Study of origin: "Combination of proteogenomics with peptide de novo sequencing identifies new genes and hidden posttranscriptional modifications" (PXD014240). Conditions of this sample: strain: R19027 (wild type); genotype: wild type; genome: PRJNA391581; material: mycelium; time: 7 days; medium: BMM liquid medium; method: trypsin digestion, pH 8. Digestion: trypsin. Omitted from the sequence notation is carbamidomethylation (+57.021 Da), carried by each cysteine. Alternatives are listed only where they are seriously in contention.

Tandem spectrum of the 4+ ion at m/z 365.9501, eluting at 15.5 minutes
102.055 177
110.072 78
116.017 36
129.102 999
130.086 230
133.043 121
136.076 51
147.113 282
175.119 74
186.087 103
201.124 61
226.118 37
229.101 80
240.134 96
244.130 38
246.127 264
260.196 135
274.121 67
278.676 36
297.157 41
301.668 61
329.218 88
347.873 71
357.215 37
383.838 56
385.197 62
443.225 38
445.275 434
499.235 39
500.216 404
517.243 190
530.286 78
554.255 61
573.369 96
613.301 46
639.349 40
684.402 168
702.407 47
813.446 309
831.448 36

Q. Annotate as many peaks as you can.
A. immonium E at 102.06 | y1-H2O at 129.10 | y1-NH3 at 130.09 | a1 at 133.04 | y1 at 147.11 | GQ internal at 186.09 | KD internal at 244.13 | a2 at 246.13 | y2 at 260.20 | b2 at 274.12 | y5-NH3^2+ at 278.68 | LKD internal at 357.22 | EKGQ internal at 443.23 | y4 at 445.28 | b4-H2O at 499.24 | b4-NH3 at 500.22 | b4 at 517.24 | y9^2+ at 530.29 | y5 at 573.37 | b5-NH3 at 613.30 | y6-H2O at 684.40 | y6 at 702.41 | y7-H2O at 813.45 | y7 at 831.45

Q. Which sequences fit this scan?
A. CLKDLEEKGQIK 0.99